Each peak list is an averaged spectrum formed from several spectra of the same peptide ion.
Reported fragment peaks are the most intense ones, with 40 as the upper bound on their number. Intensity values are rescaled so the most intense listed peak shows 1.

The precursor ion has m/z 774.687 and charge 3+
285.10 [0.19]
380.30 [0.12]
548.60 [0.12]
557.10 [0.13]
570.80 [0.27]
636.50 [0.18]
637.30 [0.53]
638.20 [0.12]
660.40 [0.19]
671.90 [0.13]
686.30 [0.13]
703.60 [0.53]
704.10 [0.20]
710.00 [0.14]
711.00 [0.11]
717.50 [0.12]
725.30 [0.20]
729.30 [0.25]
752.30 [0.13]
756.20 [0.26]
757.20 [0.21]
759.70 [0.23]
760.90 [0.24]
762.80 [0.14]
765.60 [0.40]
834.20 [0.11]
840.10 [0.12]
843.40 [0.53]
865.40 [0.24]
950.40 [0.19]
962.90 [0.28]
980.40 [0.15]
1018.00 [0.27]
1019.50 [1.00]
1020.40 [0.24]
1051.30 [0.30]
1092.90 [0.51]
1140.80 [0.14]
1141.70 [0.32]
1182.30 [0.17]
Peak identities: 285.10 b2 | 570.80 b9(2+) | 637.30 y5 | 638.20 y5 iso1 | 660.40 y11(2+) | 671.90 b11(2+) | 725.30 b6-NH3 | 729.30 b12(2+) or y18(3+) | 752.30 y6 | 843.40 b14(2+) | 865.40 y7 | 962.90 y16(2+) | 980.40 y8 | 1018.00 b17(2+) | 1019.50 y17(2+) | 1051.30 y9 | 1092.90 y18(2+)
Proposed peptide: HFLNMVC[Carbamidomethyl]THMADLDYGELR (firm)
Formula: C100H152N28O30S3 | Theoretical neutral mass: 2321.0391 Da | Source protein: Probable ATP-binding protein YbiT (ybiT, P0A9U3) | Position in protein: 213-231 | Species: Escherichia coli | Order not fixed by the main ion series: N4-T8, Y15-E17, L18-R19

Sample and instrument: Source species: Escherichia coli. Precursor fragmentation: CID. The fragment scans are low resolution (about ±0.5 m/z).